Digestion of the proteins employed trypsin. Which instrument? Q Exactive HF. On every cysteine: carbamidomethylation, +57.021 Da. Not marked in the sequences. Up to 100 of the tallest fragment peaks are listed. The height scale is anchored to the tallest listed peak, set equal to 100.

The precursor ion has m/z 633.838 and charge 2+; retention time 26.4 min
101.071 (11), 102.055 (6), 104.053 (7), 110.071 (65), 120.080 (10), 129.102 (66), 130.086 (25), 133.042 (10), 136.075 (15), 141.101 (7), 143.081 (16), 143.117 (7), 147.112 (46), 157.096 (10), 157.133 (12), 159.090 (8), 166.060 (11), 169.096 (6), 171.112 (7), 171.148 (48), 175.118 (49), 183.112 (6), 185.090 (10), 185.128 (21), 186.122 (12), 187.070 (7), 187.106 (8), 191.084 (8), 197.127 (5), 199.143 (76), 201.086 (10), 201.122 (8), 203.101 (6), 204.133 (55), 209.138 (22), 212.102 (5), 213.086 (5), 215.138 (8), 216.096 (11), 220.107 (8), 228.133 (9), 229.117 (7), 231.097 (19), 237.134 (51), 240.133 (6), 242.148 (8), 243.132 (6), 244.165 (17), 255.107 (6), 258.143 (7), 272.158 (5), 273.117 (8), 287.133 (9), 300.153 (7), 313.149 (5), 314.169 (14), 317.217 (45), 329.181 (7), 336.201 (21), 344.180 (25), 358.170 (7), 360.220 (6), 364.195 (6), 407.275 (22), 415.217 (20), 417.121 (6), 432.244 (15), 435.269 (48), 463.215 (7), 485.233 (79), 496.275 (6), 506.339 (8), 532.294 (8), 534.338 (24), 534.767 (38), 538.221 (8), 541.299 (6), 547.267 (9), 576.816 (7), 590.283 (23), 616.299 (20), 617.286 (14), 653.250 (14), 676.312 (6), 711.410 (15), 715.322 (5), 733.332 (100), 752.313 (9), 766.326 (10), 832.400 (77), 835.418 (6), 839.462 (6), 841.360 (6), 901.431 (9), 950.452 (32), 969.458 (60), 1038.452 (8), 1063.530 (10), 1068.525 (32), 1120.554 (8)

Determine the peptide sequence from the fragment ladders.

Precursor m/z 633.838, charge 2+, neutral mass 1265.661 Da.

y series, reading in from the C-terminus, initial value water plus a proton (19.018):
y1 147.112: +128.094 = K
y2 204.133: +57.021 = G
y3 317.217: +113.084 = L/I
y4 432.244: +115.027 = D
y5 547.267: +115.023 = D
y6 676.312: +129.045 = E
y7 733.332: +57.020 = G
y8 832.400: +99.068 = V
y9 969.458: +137.058 = H
y10 1068.525: +99.067 = V
Last y -> MH+ (whole peptide): 198.14 = tentatively V + V

Here is the b series, read from the N-terminus and starting from a proton (1.007):
b2 199.143: +198.136 = tentatively V + V
b4 435.269: +236.126 = a gap that may be H + V (this step gives no order)
b5 534.338: +99.069 = V
b? 950.452: +416.114 = an unresolved gap
b? 1063.530: +113.078 = L/I
b? 1120.554: +57.024 = G
From the final b ion to the full peptide (MH+, water subtracted): 128.10 = K

What the steps support is [198.136 Da]VHVGEDDLGK; they leave the rest open. Read L as L or I.

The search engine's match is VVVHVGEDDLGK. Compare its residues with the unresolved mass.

VV accounts for the 198.136 gap (calc. 198.137).
Its calculated mass is 1265.662 Da, and the precursor gives 1265.661.

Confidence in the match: 99%
Peak annotations:
102.06	imm. E
110.07	imm. H
129.10	y1-H2O
130.09	y1-NH3
143.12	internal LG-CO
147.11	y1
157.10	internal VG
171.11	internal LG
171.15	a2
186.12	y2-H2O
187.07	internal GE
187.11	y2-NH3
199.14	b2
201.12	internal DL-CO
204.13	y2
209.14	internal VH-CO
229.12	internal DL
237.13	internal VH
317.22	y3
336.20	internal VVH
407.28	a4
415.22	y4-NH3
417.12	internal GEDD
432.24	y4
435.27	b4
485.23	y9^2+
506.34	a5
534.34	b5
534.77	y10^2+
547.27	y5
676.31	y6
715.32	y7-H2O
733.33	y7
832.40	y8
950.45	b9
969.46	y9
1063.53	b10
1068.53	y10
1120.55	b11